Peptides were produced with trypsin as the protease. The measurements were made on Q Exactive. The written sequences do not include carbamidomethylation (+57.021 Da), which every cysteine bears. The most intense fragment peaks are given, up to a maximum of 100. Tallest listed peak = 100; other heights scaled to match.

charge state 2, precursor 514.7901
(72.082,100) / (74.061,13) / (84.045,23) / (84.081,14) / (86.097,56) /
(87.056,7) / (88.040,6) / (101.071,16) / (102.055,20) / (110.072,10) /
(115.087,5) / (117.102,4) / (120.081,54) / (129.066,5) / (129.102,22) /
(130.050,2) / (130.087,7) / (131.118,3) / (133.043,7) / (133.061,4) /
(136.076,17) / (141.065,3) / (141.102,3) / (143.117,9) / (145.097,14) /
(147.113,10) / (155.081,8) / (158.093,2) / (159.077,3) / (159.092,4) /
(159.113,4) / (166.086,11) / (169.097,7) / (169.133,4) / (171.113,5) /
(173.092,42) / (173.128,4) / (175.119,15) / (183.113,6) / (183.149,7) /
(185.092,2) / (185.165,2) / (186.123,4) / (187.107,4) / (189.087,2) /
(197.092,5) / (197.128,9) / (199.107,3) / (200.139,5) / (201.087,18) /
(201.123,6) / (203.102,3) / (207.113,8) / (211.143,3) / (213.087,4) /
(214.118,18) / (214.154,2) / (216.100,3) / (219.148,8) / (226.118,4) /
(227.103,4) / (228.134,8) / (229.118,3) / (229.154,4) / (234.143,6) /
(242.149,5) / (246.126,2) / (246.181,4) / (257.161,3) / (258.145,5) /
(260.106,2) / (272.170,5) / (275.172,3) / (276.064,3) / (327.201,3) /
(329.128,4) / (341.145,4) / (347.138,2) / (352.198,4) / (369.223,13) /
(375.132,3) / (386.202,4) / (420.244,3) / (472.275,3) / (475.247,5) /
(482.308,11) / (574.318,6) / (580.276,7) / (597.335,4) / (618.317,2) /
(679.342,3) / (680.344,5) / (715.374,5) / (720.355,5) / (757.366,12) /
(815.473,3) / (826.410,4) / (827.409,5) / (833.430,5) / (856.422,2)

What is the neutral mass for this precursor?
Multiplying (m/z − 1.00728) by 2 gives a neutral mass of 1027.566 Da.

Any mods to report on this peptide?
Negative.

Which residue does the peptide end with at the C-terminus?
Lysine, K.

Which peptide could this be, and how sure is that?
VNLQVAEQK, near certain, 99%

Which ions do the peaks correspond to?
immonium V = 72.082, immonium E-H2O = 84.045, immonium K-NH3 = 84.081, immonium L/I = 86.097, immonium N = 87.056, immonium Q = 101.071, immonium E = 102.055, y1-H2O = 129.102, y1-NH3 = 130.087, y1 = 147.113, a2 = 186.123, b2-NH3 = 197.092, b2 = 214.118, y2-H2O = 257.161, y2-NH3 = 258.145, y2 = 275.172, b3 = 327.201, y3-H2O = 386.202, y4 = 475.247, y5 = 574.318, y7 = 815.473

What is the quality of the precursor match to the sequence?
The computed m/z is 514.7904; the error is therefore -0.5 ppm.